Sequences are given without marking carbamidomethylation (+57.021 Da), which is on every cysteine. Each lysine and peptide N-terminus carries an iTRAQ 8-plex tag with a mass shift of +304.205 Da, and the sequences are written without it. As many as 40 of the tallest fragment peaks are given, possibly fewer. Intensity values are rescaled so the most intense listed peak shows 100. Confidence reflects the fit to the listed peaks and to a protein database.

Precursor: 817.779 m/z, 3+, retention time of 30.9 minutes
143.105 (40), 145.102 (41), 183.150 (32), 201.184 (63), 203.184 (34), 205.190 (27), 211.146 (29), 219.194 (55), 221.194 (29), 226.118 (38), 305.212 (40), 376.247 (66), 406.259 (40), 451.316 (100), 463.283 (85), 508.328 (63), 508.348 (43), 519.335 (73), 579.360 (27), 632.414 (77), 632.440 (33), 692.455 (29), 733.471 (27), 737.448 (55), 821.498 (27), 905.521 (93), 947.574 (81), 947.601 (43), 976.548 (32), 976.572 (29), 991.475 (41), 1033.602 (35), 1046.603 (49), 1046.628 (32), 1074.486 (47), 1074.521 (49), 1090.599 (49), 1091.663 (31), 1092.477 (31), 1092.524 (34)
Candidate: ASPNSDDTILSPQELQK [confident, 99%]
Modified residues: only the fixed ones | Molecular formula: C91[13C]14H175N27[15N]2O37 | Share of listed intensity explained: 28% | Backbone bonds with an ion: 8 of 16 | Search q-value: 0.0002 | Species: Felis catus | Stretches of unproven order: P3-D7, I9-S11, P12-Q13, L15-Q16
Ions assigned: 305.212 whole tag; 376.247 b1; 451.316 y1; 463.283 b2; 692.455 y3; 821.498 y4; 991.475 b7; 1046.603 y6; 1074.486 b8-18; 1092.524 b8

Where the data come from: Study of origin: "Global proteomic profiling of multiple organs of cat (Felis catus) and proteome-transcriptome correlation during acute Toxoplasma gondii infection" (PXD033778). The sample derives from Felis catus. The sample: time: 7 days post-infection. Digestion enzyme: trypsin. What were the spectra measured on? TripleTOF 5600.